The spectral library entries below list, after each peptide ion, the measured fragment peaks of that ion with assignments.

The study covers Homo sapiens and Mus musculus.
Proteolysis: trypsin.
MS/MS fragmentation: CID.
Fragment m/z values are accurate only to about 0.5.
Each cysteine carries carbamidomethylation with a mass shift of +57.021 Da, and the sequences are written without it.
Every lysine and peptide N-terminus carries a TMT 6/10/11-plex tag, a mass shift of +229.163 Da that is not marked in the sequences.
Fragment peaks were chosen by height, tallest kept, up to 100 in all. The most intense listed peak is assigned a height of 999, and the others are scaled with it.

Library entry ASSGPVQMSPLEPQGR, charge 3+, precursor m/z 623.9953
230.32 31
301.27 41 b1
306.24 26
315.24 29
340.20 83
364.50 108
376.22 75
381.71 27
398.84 248 y7 2+
427.12 41
428.95 127 b7 2+
442.14 123 y8 2+
445.59 29
457.14 295 y4
458.05 50 y4 isotope
473.70 50
486.01 49
491.37 23
494.36 381 b8 2+
503.09 24
505.26 65
506.21 24
507.57 77
515.69 37
517.19 29
523.65 41
525.67 32
526.91 28
528.61 45
529.47 136
531.21 24
532.28 42 b4
537.82 999 b9 2+
557.19 32
558.16 28
559.77 27
562.71 42
570.53 26
571.90 120 y10 2+
577.41 73
585.19 40
586.27 133 y5
589.20 40
592.27 59
596.29 34
597.47 25
599.35 59
601.65 44
602.29 29
602.91 63
605.57 48
606.20 57
607.73 239
609.21 75
611.43 47
612.17 54
613.11 140
615.13 157
616.77 98
618.12 449 precursor-H2O 3+
634.50 30
642.86 60
645.87 27
647.74 28
650.71 31
674.27 29
682.56 131
683.53 48
688.22 37
689.18 71
698.29 47
699.27 71 y6
700.14 49
707.47 281 b12 2+
728.40 75 b6
735.39 27
741.90 79
747.38 41
764.31 23
773.49 32
778.44 28
781.52 23
783.09 31
785.28 42
796.44 677 y7
797.53 136 y7 isotope
811.54 33
848.50 27
856.38 104 b7
857.32 122
858.28 35
858.94 43
860.55 24
861.27 26
883.43 135 y8
884.47 50 y8 isotope
987.55 113 b8
1014.41 64 y9
1074.43 206 b9
1075.47 60 b9 isotope
Confidence: high, 99%

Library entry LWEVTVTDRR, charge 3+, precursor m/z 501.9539
156.01 113
166.11 999 y2 2+
175.09 218 y1
230.14 123
301.69 96
315.18 68
323.64 54 y5 2+
331.20 134 y2
343.17 133 b1
344.25 61
366.21 59
374.20 129 y6 2+
376.27 240
379.48 86
380.39 74
399.19 65
403.54 76
406.21 120
409.33 104
414.47 60
420.78 101 b5-H2O 2+
423.81 672 y7 2+
429.17 82
430.03 140 b5 2+
439.04 105
444.16 63
444.96 71
446.32 72 y3
450.84 76
453.91 67
457.27 53
458.37 69
459.94 64
461.96 88
462.75 114
468.13 96
469.11 106
470.07 76
471.32 167
472.24 81
476.12 74
478.19 66
480.15 445
481.02 115
481.80 89
483.61 276
485.62 63
486.27 148
487.29 624
488.38 89
489.39 203
490.56 332
491.69 55
492.95 606
494.58 306
495.92 530 precursor-H2O 3+
497.10 115
516.21 54
529.12 220 b2 or y4-H2O
530.22 264 y4-NH3 or b7 2+
535.11 63
544.18 73
547.22 87 y4
549.49 55
552.44 73
554.67 63
555.50 131
562.35 54
564.11 80
565.05 131
578.23 63
581.10 147 y9 2+
586.24 53
589.99 73
602.28 72
629.25 140
630.36 69
638.01 55
651.33 66
656.98 66
658.25 657 b3
659.39 184 b3 isotope
660.36 142
665.72 521 b9 2+
674.13 739
675.34 186
706.55 70
713.37 57
730.37 123
740.05 58
745.87 125
747.28 71 y6
748.38 87
757.56 273
840.41 74 b5-H2O
846.41 59 y7
847.74 430
858.40 89 b5
1173.50 650 b8
1174.42 278 b8 isotope
Confidence: high, 99%

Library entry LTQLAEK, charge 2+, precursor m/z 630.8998
230.12 591
231.23 51
315.17 163 a1
316.30 33
343.18 429 b1
344.13 43
375.58 52
376.18 726 y1
377.26 81 y1 isotope
400.61 118
421.89 63
422.63 59
433.50 38
444.35 202 b2
460.20 33
461.44 31
488.99 137
490.38 43
501.95 36
505.19 312 y2
506.54 86
519.92 61
528.49 39
534.78 44
539.28 38
544.19 78
552.12 39
553.72 48
556.66 34
566.02 118
572.34 449 b3
573.39 41 b3 isotope
576.21 662 y3
577.07 135 y3 isotope
585.60 66
595.69 41
596.30 41
600.18 52
601.48 65
602.38 85
603.23 54
603.97 52
604.76 31
606.29 54
607.69 64
608.70 291
609.53 324
610.47 75
612.23 32
613.57 62
614.44 68
615.13 102
616.07 71
618.16 55
619.27 94
620.18 86
621.89 589 precursor-H2O 2+
622.80 194
625.03 94
645.12 275
645.82 47
657.37 46
658.87 56
673.43 44
683.58 72
685.55 399 b4
689.52 396 y4
701.38 233
702.12 105
708.81 51
716.36 71
750.12 42
756.49 404 b5
758.14 205
778.93 35
799.53 69 y5-H2O
800.42 135 y5-NH3
817.65 204 y5
858.21 36
868.48 38 b6-NH3
869.19 32
885.39 418 b6
886.32 100 b6 isotope
900.68 47
903.59 102
915.07 36
918.64 999 y6
943.58 48
1031.50 161
1032.52 40
1048.33 33
1085.52 57
1086.50 54
1088.35 72
1102.56 160
1103.48 349
1104.45 246
1105.46 261
1106.51 296
1107.72 104
Confidence: fairly high, 90%
Also possible: ITQLAEK, very low, 5%

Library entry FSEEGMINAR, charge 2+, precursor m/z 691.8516
230.30 272
272.23 80
331.28 69 y6 2+
344.23 114
349.21 76 a1
376.26 197
377.32 143
446.29 102 b2-H2O
473.33 81 y4
494.29 160
495.26 82
530.35 385
531.33 169
532.13 133
559.21 149
577.00 208
586.34 84
588.03 100
593.25 230 b3
594.18 306
595.38 77
600.00 90
604.87 155
605.86 68
611.30 69
617.39 157
626.44 80
633.64 68
634.70 74
638.89 171
643.87 143
645.35 85
649.37 104
650.40 124
651.48 147
655.36 82
659.25 100
660.40 879
661.45 239
662.35 678
663.53 99
664.61 77
668.43 126
669.83 185
670.60 134
671.36 254
672.46 72
674.33 495
675.29 197
677.66 235
680.11 126
680.89 149
683.69 999 precursor-NH3 2+
685.13 103
686.16 192
721.26 92
722.40 429 b4
723.62 156
733.01 137
749.50 97
755.71 72
767.52 68
772.99 74
779.33 168 b5
780.50 134
789.26 80
790.22 422 y7
791.48 281
798.21 81
799.31 103
826.42 96
833.68 83
840.63 91
841.81 75
850.37 71
854.63 395
864.89 75
869.78 69
871.44 110
888.82 145
889.61 90
910.32 214 b6
911.22 243
912.07 72
920.20 112
1006.41 135 y9
1007.60 369
1008.66 77
1024.56 231
1053.63 134
1138.57 140
1154.54 242
1208.30 120
1209.41 186
1210.57 121
1225.45 195
1226.42 461
1227.41 295
1228.45 381
1229.56 385
Confidence: high, 98%